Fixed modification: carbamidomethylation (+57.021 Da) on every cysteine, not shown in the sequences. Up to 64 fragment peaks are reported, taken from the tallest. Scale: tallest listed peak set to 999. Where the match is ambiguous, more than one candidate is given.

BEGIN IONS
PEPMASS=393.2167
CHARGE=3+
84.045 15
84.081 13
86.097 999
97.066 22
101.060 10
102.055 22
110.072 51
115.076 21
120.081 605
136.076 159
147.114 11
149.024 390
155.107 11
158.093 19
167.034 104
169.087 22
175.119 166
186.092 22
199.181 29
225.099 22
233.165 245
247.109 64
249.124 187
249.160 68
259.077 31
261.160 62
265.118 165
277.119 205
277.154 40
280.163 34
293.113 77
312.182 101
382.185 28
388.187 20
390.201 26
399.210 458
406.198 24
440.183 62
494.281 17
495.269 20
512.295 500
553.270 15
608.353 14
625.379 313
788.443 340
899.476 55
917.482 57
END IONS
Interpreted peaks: 175.119 (y1 +R), 312.182 (y2 +H), 399.210 (y3 +S), 512.295 (y4 +L), 625.379 (y5 +L), 788.443 (y6 +Y), 917.482 (y7 +E), 261.160 (b2 +LF), 390.201 (b3 +E), 553.270 (b4 +Y), 158.093 (y1-NH3), 382.185 (y3-NH3), 494.281 (y4-H2O), 495.269 (y4-NH3), 608.353 (y5-NH3), 899.476 (y7-H2O), 233.165 (a2), 225.099 (int. SH), 249.124 (int. FE-CO), 249.160 (int. YL-CO), 265.118 (int. EY-CO), 277.119 (int. FE), 277.154 (int. YL), 293.113 (int. EY), 388.187 (int. EYL-H2O), 406.198 (int. EYL), 440.183 (int. FEY), 84.045 (Imm-E-H2O), 86.097 (Imm-L/I), 102.055 (Imm-E), 110.072 (Imm-H), 120.081 (Imm-F), 136.076 (Imm-Y)
Top candidate: LFEYLLSHR
Confidence: firm
Modified residues: none
Theoretical neutral mass: 1176.6291 Da
Bond coverage: 7 of 8
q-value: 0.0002
Measured neutral mass: 1176.628 Da

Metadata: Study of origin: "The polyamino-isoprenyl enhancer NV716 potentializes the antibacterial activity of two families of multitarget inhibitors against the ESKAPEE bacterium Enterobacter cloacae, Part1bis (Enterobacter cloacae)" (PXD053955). Sampled organism(s): Enterobacter cloacae. The digesting enzyme was trypsin. Measurements were performed with Q Exactive Plus as the instrument. Note that fragments of known charge are reported as if singly charged.